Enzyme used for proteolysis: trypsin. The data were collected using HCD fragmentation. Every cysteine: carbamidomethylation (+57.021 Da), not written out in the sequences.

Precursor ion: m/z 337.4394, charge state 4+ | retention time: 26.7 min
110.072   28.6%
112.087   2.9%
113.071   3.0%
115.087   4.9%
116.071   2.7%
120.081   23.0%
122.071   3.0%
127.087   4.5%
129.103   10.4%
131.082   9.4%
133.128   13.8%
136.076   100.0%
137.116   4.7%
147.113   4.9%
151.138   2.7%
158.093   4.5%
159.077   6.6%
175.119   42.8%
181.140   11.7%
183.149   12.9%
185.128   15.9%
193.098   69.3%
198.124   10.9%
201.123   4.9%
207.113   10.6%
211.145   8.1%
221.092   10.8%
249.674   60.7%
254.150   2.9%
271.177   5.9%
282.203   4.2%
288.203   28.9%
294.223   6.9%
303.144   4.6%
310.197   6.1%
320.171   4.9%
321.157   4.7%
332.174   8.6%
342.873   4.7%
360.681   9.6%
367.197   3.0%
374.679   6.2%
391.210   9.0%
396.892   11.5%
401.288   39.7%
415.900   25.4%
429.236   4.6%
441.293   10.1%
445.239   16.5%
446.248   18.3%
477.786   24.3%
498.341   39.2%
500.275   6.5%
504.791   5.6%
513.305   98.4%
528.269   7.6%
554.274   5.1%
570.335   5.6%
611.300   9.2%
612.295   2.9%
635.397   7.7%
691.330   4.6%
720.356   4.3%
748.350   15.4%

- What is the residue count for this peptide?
  Residues: 11.

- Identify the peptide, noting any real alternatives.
  TGYAYRHPLIR - 0.99

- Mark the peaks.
  136.076	Y immonium
513.305	y8(2+)
193.098	internal GY-28
249.674	y4(2+)
175.119	y1
401.288	y3
498.341	y4
288.203	y2
110.072	H immonium
415.900	y10(3+)
477.786	y7(2+)
183.149	internal PL-28
396.892	y9(3+)
221.092	internal GY
131.082	a2
391.210	internal AYR
211.145	internal PL
635.397	y5
528.269	internal AYRH
159.077	b2
271.177	y2-17
504.791	y8-17(2+)
554.274	internal YAYR
320.171	internal YR
158.093	y1-17
112.087	R-17 immonium